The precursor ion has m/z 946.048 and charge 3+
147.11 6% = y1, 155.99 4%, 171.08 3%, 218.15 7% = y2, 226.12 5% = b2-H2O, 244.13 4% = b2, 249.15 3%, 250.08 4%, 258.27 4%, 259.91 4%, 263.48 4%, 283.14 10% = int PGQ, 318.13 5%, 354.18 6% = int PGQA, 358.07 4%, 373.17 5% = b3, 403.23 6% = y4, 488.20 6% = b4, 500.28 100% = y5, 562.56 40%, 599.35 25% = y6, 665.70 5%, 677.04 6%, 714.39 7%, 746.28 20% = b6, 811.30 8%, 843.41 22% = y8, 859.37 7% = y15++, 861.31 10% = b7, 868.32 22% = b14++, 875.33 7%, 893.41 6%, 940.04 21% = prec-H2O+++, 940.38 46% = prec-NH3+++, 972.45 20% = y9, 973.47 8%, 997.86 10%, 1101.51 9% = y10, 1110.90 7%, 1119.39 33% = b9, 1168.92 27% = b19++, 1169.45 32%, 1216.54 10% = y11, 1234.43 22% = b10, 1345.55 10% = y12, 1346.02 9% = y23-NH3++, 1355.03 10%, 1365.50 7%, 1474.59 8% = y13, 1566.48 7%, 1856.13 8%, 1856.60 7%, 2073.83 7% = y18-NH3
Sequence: KDEDEEDEEDKEEDEEEDVPGQAK
Confidence: confident
Modifications: none; Formula: C112H170N28O58; Matched intensity: 70%; Residues the ladder does not order: K1-D2, E17-D18, G21-Q22

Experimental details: In terms of species, the sample is from Homo sapiens. The sample: strain: NB4; material: cells; medium: RPMI-1640; method: label-free nanoLC-MS/MS, Q Exactive, Top10 HCD. Fragmentation: HCD.